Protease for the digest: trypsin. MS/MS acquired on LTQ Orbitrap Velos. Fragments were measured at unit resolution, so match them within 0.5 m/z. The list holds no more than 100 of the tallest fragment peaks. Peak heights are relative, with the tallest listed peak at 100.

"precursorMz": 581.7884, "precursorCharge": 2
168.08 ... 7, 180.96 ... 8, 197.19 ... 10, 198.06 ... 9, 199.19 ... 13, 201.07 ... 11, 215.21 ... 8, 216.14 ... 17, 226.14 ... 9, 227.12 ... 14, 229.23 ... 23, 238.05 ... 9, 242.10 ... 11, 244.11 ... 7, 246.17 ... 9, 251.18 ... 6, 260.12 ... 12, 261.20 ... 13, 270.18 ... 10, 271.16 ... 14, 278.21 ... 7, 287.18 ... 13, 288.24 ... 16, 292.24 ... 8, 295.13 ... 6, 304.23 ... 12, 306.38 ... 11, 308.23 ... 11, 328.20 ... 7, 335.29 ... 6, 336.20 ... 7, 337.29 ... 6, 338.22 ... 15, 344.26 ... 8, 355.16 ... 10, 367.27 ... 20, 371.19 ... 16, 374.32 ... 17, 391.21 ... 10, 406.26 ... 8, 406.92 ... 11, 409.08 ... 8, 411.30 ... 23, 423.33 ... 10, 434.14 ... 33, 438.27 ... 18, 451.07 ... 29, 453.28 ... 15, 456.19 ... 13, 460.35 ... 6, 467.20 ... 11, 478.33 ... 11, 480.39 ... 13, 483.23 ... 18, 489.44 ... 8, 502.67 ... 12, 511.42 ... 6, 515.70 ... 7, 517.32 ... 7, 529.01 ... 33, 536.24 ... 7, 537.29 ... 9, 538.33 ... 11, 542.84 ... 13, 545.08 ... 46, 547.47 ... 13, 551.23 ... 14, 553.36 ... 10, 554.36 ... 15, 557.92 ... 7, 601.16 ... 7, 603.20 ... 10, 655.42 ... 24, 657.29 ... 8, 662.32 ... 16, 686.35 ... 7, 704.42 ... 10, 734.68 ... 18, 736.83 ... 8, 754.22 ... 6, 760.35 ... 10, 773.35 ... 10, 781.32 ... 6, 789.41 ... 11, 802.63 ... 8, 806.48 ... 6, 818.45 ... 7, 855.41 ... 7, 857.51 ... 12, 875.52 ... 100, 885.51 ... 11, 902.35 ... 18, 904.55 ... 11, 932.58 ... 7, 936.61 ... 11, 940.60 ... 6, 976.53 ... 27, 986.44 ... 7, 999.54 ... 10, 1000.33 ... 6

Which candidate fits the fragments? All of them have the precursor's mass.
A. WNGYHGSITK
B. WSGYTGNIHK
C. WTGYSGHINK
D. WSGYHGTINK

Answer: C (WTGYSGHINK).

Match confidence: firm, 99%
Peak identities: y2-NH3 (244.11); a2 (260.12); y2 (261.20); b2-H2O (270.18); b2 (288.24); y3 (374.32); y8^2 (438.27); y4 (511.42); y6 (655.42); b7 (789.41); y7 (818.45); y8-H2O (857.51); y8 (875.52); y9 (976.53); b9-NH3 (999.54)